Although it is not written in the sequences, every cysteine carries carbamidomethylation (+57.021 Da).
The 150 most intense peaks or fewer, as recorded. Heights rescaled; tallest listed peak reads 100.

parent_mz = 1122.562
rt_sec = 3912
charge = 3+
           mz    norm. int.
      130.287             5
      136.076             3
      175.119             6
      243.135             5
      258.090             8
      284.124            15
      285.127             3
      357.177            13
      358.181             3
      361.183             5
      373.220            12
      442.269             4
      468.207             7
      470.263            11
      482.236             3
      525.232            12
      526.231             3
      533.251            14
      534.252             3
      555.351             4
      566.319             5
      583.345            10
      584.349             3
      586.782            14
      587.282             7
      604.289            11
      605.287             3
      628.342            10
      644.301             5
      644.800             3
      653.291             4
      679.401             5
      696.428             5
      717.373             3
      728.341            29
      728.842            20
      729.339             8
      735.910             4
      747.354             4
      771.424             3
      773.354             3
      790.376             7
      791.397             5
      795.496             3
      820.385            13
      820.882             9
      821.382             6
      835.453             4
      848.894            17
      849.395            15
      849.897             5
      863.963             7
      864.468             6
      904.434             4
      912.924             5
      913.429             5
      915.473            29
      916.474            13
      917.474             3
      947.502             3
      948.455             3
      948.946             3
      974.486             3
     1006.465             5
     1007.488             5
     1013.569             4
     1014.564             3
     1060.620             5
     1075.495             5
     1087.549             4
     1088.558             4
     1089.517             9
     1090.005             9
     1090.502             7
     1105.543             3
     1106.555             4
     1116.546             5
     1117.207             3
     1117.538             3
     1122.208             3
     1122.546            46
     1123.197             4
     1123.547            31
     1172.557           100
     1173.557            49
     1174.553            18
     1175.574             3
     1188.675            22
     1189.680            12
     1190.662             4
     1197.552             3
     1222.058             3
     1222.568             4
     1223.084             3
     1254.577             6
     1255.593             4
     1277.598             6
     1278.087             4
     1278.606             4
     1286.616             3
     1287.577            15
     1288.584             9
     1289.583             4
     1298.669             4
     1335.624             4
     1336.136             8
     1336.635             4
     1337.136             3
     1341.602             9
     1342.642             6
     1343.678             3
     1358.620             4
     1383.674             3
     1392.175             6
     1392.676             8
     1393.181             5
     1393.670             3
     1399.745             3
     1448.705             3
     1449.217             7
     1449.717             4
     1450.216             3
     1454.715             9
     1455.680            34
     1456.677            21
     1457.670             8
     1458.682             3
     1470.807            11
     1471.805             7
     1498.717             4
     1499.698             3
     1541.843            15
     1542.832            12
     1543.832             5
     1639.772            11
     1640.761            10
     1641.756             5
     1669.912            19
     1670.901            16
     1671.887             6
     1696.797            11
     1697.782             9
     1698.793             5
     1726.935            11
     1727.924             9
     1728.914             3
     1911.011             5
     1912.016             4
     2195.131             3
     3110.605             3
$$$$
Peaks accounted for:
  175.12 y1
  373.22 y3
  533.25 y4
  604.29 y5
  717.37 y6
  915.47 y8
  1075.50 y9
  1172.56 y10
  586.78 y10++
  1287.58 y11
  644.30 y11++
  1358.62 y12
  1455.68 y13
  728.34 y13++
  1639.77 y15
  820.39 y15++
  1696.80 y16
  848.89 y16++
  912.92 y17++
  948.46 y18++
  1089.52 y22++
  1222.06 y24++
  1335.62 y26++
  1392.18 y27++
  1448.71 y28++
  243.14 b2
  357.18 b3
  470.26 b4
  583.35 b5
  696.43 b6
  795.50 b7
  1060.62 b9
  1188.68 b10
  1399.75 b13
  1470.81 b14
  735.91 b14++
  1541.84 b15
  771.42 b15++
  1669.91 b16
  835.45 b16++
  1726.94 b17
  863.96 b17++
  1911.01 b19
  1341.60 y12-NH3
  1277.60 y25-NH3++
  1383.67 y27-NH3++
  566.32 b5-NH3
  679.40 b6-NH3
  947.50 b19-NH3++
  442.27 a4
  555.35 a5
  1116.55 prec-H2O+++
  258.09 internal-PC
  284.12 internal-PAD
  468.21 internal-PSPAD
  482.24 internal-PGGAAQ
  285.13 internal-PAD iso1
  358.18 b3 iso1
  534.25 y4 iso1
  584.35 b5 iso1
  587.28 y10++ iso1
  605.29 y5 iso1
  644.80 y11++ iso1
  728.84 y13++ iso1
  729.34 y13++ iso2
  820.88 y15++ iso1
  821.38 y15++ iso2
  849.40 y16++ iso1
  849.90 y16++ iso2
  864.47 b17++ iso1
  913.43 y17++ iso1
  916.47 y8 iso1
  917.47 y8 iso2
  1173.56 y10 iso1
  1174.55 y10 iso2
  1189.68 b10 iso1
  1222.57 y24++ iso1
  1288.58 y11 iso1
  1289.58 y11 iso2
  1336.14 y26++ iso1
  1336.64 y26++ iso2
  1337.14 y26++ iso3
  1392.68 y27++ iso1
  1393.18 y27++ iso2
  1449.22 y28++ iso1
  1449.72 y28++ iso2
  1450.22 y28++ iso3
  1456.68 y13 iso1
  1457.67 y13 iso2
  1458.68 y13 iso3
  1471.81 b14 iso1
  1670.90 b16 iso1
  1727.92 b17 iso1
  1728.91 b17 iso2
  1912.02 b19 iso1
Candidate peptides:
* LENLLLVQHQPGGAAQGPSPADPCPTLACPTR [almost certain, 99%]
Modifications: only the fixed ones
Chemical formula: C144H233N43O46S2
Monoisotopic mass: 3364.6656 Da
Source protein: Inactive tyrosine-protein kinase PEAK1 (Peak1, Q69Z38)
Protein positions: 1508-1539
Taxon: Mus musculus
Precursor neutral mass: 3364.664 Da
Residues the ladder does not order: L1-E2, P11-G13, P18-S19, P25-T26, P30-T31

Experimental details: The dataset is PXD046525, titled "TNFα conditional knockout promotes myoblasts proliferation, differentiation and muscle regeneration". Sample origin: Mus musculus. Sample details: material: primary myoblasts; genotype: floxed control (Tnf flox); time: 2 days differentiation; extract: nuclear protein fraction. Protein digestion was performed with trypsin. Precursors were fragmented using HCD; instrument: Orbitrap Exploris 480.